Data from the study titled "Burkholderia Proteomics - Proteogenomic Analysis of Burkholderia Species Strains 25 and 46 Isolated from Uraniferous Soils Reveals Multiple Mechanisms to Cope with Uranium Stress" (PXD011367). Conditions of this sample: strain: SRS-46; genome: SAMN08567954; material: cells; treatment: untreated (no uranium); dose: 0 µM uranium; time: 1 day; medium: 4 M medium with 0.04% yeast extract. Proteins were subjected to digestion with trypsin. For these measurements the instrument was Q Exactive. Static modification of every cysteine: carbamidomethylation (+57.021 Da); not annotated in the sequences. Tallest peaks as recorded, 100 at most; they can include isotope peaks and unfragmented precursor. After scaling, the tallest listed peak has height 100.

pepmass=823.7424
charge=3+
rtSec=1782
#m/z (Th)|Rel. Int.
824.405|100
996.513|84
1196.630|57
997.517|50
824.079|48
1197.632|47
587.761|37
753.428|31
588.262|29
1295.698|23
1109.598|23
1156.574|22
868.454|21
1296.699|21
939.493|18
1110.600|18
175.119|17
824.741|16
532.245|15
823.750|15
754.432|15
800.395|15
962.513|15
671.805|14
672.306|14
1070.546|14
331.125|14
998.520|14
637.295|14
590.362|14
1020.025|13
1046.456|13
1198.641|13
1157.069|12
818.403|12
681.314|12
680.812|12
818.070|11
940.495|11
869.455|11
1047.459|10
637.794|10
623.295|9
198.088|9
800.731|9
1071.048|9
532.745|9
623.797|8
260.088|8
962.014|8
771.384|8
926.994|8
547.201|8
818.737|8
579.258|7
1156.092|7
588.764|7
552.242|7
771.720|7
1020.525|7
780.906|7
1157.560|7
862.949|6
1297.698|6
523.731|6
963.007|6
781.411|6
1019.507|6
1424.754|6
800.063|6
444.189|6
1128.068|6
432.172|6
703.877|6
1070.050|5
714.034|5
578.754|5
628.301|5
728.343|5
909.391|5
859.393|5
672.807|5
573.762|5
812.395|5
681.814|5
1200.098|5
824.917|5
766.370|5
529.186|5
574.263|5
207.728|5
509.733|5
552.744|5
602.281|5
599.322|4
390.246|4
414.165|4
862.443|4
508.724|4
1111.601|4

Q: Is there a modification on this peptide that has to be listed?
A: No, there is none to report.

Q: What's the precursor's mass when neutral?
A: 2468.205 Da [(m/z − 1.00728) × 3].

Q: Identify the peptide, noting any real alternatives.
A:
1. ASGDTDAKYHQVSLGADYSLSKR (0.99)

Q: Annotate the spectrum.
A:
* 996.513 = y9
* 1196.630 = y11
* 997.517 = y9+i
* 1197.632 = y11+i
* 587.761 = b11^2
* 753.428 = y6
* 588.262 = b11^2+i
* 1295.698 = y12
* 1109.598 = y10
* 868.454 = y7
* 1296.699 = y12+i
* 939.493 = y8
* 1110.600 = y10+i
* 175.119 = y1
* 754.432 = y6+i
* 800.395 = y22^3+i
* 962.513 = y17^2+i
* 671.805 = b13-18^2
* 672.306 = b13-18^2+i
* 331.125 = b4
* 998.520 = y9+2i
* 637.295 = b12^2
* 590.362 = y5
* 1046.456 = b10
* 1198.641 = y11+2i
* 818.403 = parent-17^3+i
* 681.314 = b13^2+i
* 680.812 = b13^2
* 818.070 = parent-17^3
* 940.495 = y8+i
* 869.455 = y7+i
* 1047.459 = b10+i
* 637.794 = b12^2+i
* 198.088 = b3-18
* 800.731 = y22^3+2i
* 260.088 = internal-SGD
* 962.014 = y17^2
* 547.201 = b6
* 818.737 = parent-17^3+2i
* 579.258 = b11-18^2+i
* 588.764 = b11^2+2i
* 780.906 = y14^2
* 862.949 = y15^2+i
* 1297.698 = y12+2i
* 523.731 = b10^2
* 963.007 = y17^2+2i
* 781.411 = y14^2+i
* 800.063 = y22^3
* 432.172 = b5
* 703.877 = y13-17^2
* 1070.050 = y19^2
* 578.754 = b11-18^2
* 728.343 = b14-18^2
* 909.391 = b9
* 672.807 = b13-18^2+2i
* 681.814 = b13^2+2i
* 529.186 = b6-18
* 390.246 = y3
* 414.165 = b5-18
* 862.443 = y15^2
* 1111.601 = y10+2i